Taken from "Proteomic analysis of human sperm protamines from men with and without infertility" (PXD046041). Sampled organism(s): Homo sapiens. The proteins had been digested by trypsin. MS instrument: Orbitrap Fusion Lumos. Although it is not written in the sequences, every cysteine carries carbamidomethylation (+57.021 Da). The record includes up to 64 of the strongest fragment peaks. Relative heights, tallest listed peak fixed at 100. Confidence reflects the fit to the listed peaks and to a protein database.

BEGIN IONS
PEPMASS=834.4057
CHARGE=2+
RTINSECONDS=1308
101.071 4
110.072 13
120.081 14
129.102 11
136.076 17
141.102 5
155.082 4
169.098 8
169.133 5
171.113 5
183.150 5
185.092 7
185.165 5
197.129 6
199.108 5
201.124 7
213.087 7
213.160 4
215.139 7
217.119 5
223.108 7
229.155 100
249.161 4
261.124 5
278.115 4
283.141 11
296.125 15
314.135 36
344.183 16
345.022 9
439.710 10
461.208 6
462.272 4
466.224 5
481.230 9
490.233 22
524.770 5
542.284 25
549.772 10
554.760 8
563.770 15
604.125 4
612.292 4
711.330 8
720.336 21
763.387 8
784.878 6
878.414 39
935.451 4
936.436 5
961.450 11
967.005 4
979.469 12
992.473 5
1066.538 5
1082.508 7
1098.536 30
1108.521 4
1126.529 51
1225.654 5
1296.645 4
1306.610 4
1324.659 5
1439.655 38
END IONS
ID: HGDRSPIDTFPTDPI
ID confidence: 99%
PTMs: none
Molecular formula: C73H110N20O25
Monoisotopic mass: 1666.7951 Da
Precursor error: +1.0 ppm
Bond coverage: 8 of 14
Protein's organism: Homo sapiens
Precursor neutral mass: 1666.797 Da
Specificity: one end was not made by the enzyme
Residues the ladder does not order: H1-R4, S5-I7, P14-I15
Fragment annotation: [(110.072, "H immonium"), (120.081, "F immonium"), (171.113, "int(PT-CO)"), (185.092, "int(SP)"), (199.108, "int(PT)"), (213.087, "int(DP)"), (229.155, "y2+"), (296.125, "int(PTD-H2O)"), (314.135, "int(PTD)"), (344.183, "y3+"), (439.710, "b8++"), (461.208, "int(DTFP)"), (466.224, "b4+"), (481.230, "b9-H2O++"), (490.233, "b9++"), (542.284, "y5+"), (554.760, "b10-H2O++"), (563.770, "b10++"), (612.292, "b11++"), (711.330, "b13-H2O++"), (720.336, "b13++"), (763.387, "b7+"), (878.414, "b8+"), (961.450, "b9-H2O+"), (979.469, "b9+"), (1098.536, "a10+"), (1108.521, "b10-H2O+"), (1126.529, "b10+"), (1306.610, "b12-H2O+"), (1439.655, "b13+")]